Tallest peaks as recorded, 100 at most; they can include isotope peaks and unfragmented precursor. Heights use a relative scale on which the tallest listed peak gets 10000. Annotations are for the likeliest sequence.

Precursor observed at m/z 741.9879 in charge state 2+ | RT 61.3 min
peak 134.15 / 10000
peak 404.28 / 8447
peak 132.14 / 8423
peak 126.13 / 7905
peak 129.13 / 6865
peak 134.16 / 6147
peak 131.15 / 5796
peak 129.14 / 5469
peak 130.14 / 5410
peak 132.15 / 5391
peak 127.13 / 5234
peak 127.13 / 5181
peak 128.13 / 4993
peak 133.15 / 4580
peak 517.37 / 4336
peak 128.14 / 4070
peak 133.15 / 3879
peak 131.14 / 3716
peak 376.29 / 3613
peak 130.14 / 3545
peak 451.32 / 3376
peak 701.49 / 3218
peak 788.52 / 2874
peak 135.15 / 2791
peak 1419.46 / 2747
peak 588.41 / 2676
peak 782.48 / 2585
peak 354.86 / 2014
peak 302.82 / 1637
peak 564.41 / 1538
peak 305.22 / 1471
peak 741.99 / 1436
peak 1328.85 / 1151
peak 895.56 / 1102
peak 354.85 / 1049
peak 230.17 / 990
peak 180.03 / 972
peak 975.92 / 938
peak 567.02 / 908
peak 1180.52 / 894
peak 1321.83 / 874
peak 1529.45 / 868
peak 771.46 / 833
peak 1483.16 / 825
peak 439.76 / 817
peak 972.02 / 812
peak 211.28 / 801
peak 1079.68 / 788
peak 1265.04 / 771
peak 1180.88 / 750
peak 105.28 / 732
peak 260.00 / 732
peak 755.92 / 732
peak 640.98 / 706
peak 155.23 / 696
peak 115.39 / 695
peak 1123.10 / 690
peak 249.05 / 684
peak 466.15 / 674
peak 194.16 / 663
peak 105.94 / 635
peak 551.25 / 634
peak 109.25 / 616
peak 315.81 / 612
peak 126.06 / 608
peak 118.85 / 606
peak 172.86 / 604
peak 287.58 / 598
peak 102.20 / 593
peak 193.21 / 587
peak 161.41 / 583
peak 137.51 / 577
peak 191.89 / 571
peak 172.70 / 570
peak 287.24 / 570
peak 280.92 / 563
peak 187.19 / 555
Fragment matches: 451.32 -> y1; 564.41 -> y2; 782.48 -> y4; 895.56 -> y5; 1079.68 -> y7; 404.28 -> b1; 517.37 -> b2; 588.41 -> b3; 701.49 -> b4; 788.52 -> b5; 376.29 -> a1; 741.99 -> prec++; 305.22 -> tag ion; 126.13 -> reporter; 127.13 -> reporter; 127.13 -> reporter; 128.13 -> reporter; 128.14 -> reporter; 129.13 -> reporter; 129.14 -> reporter; 130.14 -> reporter; 130.14 -> reporter; 131.14 -> reporter; 131.15 -> reporter; 132.14 -> reporter; 132.15 -> reporter; 133.15 -> reporter; 133.15 -> reporter; 134.15 -> reporter; 134.16 -> reporter; 135.15 -> reporter
Putative IDs: {"(+304.21)-VIAISMLK(+304.21)": 0.99}
PTMs: a TMTpro tag on the N-terminus and a TMTpro tag on K8; Bond coverage: 7 of 7; From protein: Dedicator of cytokinesis protein 9 (Dock9, Q8BIK4); Protein positions: 1143-1150; Protein's organism: Mus musculus; Measured neutral mass: 1481.961 Da

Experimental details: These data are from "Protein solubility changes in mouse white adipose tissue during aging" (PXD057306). Organism(s): Mus musculus. Tissue fractions run on short SDS gels, in-gel trypsin digestion, 18-plex TMT labeling, pooling, basic pH reverse phase fractionation; nano C18 90 min gradient, Q Exactive HF data-dependent HCD MS/MS. Sample conditions: run type: fraction series; material: white adipose tissue; fraction: basic pH reverse phase fraction 12. Proteins were cut into peptides with trypsin. The fragmentation method was HCD, and the measurements were made on Q Exactive HF.